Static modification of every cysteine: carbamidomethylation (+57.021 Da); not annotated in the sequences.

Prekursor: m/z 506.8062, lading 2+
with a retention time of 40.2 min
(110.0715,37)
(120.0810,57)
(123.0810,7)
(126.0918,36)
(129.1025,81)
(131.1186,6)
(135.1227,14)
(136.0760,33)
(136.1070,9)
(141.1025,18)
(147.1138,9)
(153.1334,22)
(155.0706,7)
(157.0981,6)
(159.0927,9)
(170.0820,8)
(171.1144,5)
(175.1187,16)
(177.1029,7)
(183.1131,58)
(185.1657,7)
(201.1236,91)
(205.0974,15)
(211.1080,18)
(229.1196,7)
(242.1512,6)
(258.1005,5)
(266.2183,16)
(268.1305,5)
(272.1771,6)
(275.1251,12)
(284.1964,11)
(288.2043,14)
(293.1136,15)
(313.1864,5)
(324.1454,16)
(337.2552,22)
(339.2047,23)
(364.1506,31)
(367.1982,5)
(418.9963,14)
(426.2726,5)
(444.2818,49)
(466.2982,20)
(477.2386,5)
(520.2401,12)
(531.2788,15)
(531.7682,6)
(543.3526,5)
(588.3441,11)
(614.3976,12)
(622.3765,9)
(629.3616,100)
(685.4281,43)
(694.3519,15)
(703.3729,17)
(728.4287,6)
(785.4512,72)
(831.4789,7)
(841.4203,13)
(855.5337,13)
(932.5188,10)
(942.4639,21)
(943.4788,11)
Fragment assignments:
- 147.1138: y1 +K
- 444.2818: y4 +PSI
- 543.3526: y5 +V
- 272.1771: y5 2+
- 614.3976: y6 +A
- 685.4281: y7 +A
- 129.1025: y1-H2O
- 426.2726: y4-H2O
Best match: IK(mal)AAVPSIK (90%)
Monoisotopic mass: 1011.5964 Da; Precursor mass error: +1.4 ppm; Intensity explained: 17%; Cleavages seen: 5 of 8; From protein: Phosphoglycerate kinase 1 (Pgk1, P09411); Residues: 40-48; Organism: Mus musculus

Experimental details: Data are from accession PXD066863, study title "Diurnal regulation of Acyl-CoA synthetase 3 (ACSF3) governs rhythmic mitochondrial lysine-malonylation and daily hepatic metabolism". Origin (species): Mus musculus. Protein cleavage by trypsin. Instrument: Orbitrap Exploris 480, HCD.